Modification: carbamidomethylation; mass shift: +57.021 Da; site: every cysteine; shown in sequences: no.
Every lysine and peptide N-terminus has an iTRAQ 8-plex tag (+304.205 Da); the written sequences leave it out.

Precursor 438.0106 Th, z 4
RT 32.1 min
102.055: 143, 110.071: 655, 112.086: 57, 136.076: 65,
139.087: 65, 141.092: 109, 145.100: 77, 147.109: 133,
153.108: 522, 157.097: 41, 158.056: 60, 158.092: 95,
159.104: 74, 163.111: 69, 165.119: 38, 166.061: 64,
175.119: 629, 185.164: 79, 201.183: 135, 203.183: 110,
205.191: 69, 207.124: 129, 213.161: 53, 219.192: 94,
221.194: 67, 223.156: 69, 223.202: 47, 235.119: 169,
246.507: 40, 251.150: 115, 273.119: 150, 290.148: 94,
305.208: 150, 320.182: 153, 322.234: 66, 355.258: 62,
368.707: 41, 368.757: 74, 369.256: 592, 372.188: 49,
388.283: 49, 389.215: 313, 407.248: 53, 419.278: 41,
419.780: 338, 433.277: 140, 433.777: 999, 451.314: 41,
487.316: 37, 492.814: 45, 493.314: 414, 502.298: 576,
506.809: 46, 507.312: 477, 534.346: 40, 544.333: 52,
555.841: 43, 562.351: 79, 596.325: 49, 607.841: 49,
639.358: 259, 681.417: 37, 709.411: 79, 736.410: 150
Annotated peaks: y1 +R = 175.119 | y2 +D = 290.148 | y3 +V = 389.215 | y4 +L = 502.298 | y5 +H = 639.358 | y5 2+ = 320.182 | y6 +P = 736.410 | y6 2+ = 368.707 | b1 2+ +K = 369.256 | b2 2+ +E = 433.777 | b3 2+ +F = 507.312 | b4 2+ +P = 555.841 | y1-NH3 = 158.092 | y2-NH3 = 273.119 | y3-NH3 = 372.188 | internal LV-CO = 185.164 | internal PH-CO = 207.124 | internal LV = 213.161 | internal HL-CO = 223.156 | internal PH = 235.119 | internal HL = 251.150 | Imm-E = 102.055 | Imm-H = 110.071 | Imm-R-NH3 = 112.086
Matches:
- KEFPHLVDR (99%)
Elemental formula: C66[13C]14H129N21[15N]2O20
Precursor mass error: -3.5 ppm
Matched intensity: 61%
Neutral mass: 1748.013 Da

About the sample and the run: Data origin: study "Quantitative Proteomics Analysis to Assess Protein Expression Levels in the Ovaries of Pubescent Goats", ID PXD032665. Sample: Capra hircus. Recorded for this sample: strain: Anhui white goat; material: ovary; itraq mix: prepubertal and pubertal ovaries. Peptides were produced with trypsin as the protease. What were the spectra measured on? Q Exactive HF.